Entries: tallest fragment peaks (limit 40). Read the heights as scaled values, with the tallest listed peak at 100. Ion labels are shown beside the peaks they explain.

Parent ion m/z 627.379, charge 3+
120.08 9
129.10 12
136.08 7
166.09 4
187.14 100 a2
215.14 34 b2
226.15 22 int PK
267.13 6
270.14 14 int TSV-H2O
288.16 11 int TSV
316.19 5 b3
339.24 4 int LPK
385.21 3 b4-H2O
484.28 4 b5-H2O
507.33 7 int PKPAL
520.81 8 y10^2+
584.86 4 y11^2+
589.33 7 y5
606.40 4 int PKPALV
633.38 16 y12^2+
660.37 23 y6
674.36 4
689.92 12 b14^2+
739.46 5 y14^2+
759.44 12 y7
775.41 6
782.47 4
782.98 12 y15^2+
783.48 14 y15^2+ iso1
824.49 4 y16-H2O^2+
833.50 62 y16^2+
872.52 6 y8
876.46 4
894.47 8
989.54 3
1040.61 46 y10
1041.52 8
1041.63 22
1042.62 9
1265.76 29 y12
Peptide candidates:
1. TITSVLPKPALVASRVEV (99%)
Elemental formula: C85H150N22O25
Bond coverage: 11 of 17
Precursor neutral mass: 1879.115 Da
Order not shown by the fragments: T1-I2, V5-L6, P9-A10, R15-V18

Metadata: Sample organism: Homo sapiens. The sample: extract: HLA-I bound peptides (immunoprecipitation). The analysis was done without digesting the sample with a protease. Instrument = Orbitrap Fusion Lumos; fragmentation = HCD.